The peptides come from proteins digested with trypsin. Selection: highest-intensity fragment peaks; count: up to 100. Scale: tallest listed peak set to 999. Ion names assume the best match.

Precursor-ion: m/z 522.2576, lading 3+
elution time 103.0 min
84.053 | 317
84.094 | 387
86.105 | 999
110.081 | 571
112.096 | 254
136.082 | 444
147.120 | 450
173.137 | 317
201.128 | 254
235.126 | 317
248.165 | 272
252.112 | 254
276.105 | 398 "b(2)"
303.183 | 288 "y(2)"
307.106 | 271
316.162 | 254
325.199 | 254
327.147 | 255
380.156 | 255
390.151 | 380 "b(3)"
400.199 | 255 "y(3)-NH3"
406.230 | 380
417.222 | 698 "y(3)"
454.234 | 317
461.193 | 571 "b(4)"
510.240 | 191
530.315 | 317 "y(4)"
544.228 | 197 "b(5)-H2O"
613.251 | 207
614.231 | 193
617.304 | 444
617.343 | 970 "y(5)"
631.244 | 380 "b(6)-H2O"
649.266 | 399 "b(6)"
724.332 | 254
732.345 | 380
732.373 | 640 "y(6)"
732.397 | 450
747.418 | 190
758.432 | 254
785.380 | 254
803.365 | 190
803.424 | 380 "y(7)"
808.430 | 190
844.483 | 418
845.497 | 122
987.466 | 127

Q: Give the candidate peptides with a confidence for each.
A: M[Oxidation]QNATSLADSLNQR, very high

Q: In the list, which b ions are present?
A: b2, b3, b4 and b6.

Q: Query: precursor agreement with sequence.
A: The m/z calculates to 522.2510, so the error is +12.7 ppm.

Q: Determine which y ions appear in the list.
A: y2, y3, y4, y5, y6 and y7.